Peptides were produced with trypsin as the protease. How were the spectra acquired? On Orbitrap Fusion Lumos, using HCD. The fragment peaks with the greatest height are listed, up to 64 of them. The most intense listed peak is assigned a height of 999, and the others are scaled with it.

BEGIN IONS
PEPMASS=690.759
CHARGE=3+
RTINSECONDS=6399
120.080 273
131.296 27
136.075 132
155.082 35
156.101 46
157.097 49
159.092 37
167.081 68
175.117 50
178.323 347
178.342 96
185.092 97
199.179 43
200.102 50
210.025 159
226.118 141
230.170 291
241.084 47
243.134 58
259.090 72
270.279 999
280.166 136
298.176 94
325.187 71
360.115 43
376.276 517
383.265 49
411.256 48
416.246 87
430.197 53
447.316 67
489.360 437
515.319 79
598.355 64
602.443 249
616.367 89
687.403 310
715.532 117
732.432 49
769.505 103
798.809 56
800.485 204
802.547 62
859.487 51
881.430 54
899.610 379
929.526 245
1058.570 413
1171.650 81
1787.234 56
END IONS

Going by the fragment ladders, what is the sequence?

The precursor ion at m/z 690.759 carries charge 3+, so its neutral mass is 2069.255 Da.

y series, C-terminal end first, starting from the mass of water plus a proton (19.018):
y1 376.276: +357.258 = K(+229.16)
y2 489.360: +113.084 = L/I
y3 602.443: +113.083 = L/I
y4 715.532: +113.089 = L/I
y5 802.547: +87.015 = S
y6 899.610: +97.063 = P
Gap from the last y ion to MH+: 1170.65 = unidentified residues

Beginning at a proton (1.007), read the b ions from the N-terminus:
b1 416.246: +415.239 = W with the terminal +229.16
b2 515.319: +99.073 = V
b3 616.367: +101.048 = T
b4 687.403: +71.036 = A
b5 800.485: +113.082 = L/I
b6 929.526: +129.041 = E
b7 1058.570: +129.044 = E
b8 1171.650: +113.080 = L/I

Calculated mass 2069.254 Da; matched peptide (+229.16)-WVTALEEIPSLIIK(+229.16). The masses do not tell L from I, so that choice is not read from the ladders.

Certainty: 99%
Ion assignments: 376.276 [y(1)], 489.360 [y(2)], 1058.570 [b(7)], 899.610 [y(6)], 687.403 [b(4)], 230.170 [cleaved tag], 602.443 [y(3)], 929.526 [b(6)], 800.485 [b(5)], 280.166 [IPS-H2O internal], 715.532 [y(4)], 185.092 [PS internal], 298.176 [IPS internal], 616.367 [b(3)], 416.246 [b(1)], 1171.650 [b(8)], 515.319 [b(2)], 259.090 [EE internal], 167.081 [PS-H2O internal], 598.355 [b(3)-H2O], 802.547 [y(5)], 243.134 [LE internal], 157.097 [PS-CO internal], 411.256 [IPSL internal], 241.084 [EE-H2O internal], 159.092 [imm W]